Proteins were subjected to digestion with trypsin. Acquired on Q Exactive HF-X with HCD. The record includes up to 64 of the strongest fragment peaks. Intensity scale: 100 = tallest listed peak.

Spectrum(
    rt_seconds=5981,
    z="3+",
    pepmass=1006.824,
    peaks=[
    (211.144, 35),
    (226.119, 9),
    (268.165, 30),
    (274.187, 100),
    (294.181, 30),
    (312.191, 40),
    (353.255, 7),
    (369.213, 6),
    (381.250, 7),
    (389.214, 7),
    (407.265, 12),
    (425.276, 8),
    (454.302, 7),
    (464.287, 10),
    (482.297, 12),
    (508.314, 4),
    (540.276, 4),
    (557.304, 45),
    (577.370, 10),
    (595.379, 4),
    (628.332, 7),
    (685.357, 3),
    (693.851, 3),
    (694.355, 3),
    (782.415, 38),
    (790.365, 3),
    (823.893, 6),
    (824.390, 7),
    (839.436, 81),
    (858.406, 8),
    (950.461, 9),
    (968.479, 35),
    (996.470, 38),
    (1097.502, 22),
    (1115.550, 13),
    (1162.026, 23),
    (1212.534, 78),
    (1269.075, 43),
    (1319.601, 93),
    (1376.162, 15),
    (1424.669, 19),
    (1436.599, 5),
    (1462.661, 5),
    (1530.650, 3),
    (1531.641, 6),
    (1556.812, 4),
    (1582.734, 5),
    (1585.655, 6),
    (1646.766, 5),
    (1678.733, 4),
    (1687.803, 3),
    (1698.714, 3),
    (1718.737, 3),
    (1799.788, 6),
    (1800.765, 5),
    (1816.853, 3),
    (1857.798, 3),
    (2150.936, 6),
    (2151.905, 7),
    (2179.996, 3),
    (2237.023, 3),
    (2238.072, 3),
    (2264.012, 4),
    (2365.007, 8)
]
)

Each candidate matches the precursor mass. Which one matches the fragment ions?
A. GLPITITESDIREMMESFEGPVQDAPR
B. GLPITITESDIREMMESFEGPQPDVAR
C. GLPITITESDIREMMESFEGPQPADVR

C, namely GLPITITESDIREMMESFEGPQPADVR.

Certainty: very strong
Peaks accounted for: 274.19 [y2] | 389.21 [y3] | 557.30 [y5] | 685.36 [y6] | 782.42 [y7] | 839.44 [y8] | 968.48 [y9] | 1115.55 [y10] | 1462.66 [y13] | 996.47 [y17(2+)] | 1097.50 [y19(2+)] | 1162.03 [y20(2+)] | 1212.53 [y21(2+)] | 1269.08 [y22(2+)] | 1319.60 [y23(2+)] | 1376.16 [y24(2+)] | 1424.67 [y25(2+)] | 268.17 [b3] | 381.25 [b4] | 482.30 [b5] | 595.38 [b6] | 1556.81 [b14] | 1816.85 [b16] | 2180.00 [b19] | 2237.02 [b20] | 540.28 [y5-NH3] | 950.46 [y9-H2O] | 464.29 [b5-H2O] | 577.37 [b6-H2O] | 353.26 [a4] | 454.30 [a5] | 211.14 [internal LP] | 226.12 [internal PQ] | 294.18 [internal PIT-H2O] | 312.19 [internal PIT] | 425.28 [internal LPIT]